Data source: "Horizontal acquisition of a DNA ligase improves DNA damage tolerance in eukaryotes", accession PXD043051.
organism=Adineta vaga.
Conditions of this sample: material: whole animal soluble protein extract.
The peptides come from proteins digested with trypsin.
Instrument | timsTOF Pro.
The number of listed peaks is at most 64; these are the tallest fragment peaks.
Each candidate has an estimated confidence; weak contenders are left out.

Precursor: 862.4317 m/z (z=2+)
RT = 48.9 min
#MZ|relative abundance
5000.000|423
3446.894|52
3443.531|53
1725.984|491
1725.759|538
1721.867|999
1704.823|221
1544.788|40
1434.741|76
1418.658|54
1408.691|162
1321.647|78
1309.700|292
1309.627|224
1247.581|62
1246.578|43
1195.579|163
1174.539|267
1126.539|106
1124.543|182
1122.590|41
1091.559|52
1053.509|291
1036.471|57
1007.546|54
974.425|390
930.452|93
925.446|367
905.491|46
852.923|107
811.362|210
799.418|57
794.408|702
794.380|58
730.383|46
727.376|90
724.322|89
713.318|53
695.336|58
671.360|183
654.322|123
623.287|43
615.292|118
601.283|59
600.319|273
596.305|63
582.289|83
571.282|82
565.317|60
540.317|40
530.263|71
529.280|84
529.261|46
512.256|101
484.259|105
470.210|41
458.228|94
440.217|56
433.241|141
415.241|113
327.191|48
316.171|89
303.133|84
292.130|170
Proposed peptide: AMIVNAAQMPTYSQAK
Estimated probability: 99%
Next best: n/a
Modified residues: none
Molecular formula: C74H122N20O23S2
Calculated monoisotopic mass: 1722.8433 Da
Mass error: +3.2 ppm
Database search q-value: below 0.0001
Neutral mass: 1722.849 Da
What each peak is: [(433.24, "y4"), (596.31, "y5"), (794.41, "y7"), (925.45, "y8"), (1053.51, "y9"), (1124.54, "y10"), (1195.58, "y11"), (1309.63, "y12"), (1408.69, "y13"), (316.17, "b3"), (415.24, "b4"), (529.28, "b5"), (600.32, "b6"), (671.36, "b7"), (799.42, "b8"), (930.45, "b9"), (1036.47, "y9-NH3"), (512.26, "b5-NH3"), (654.32, "b7-NH3")]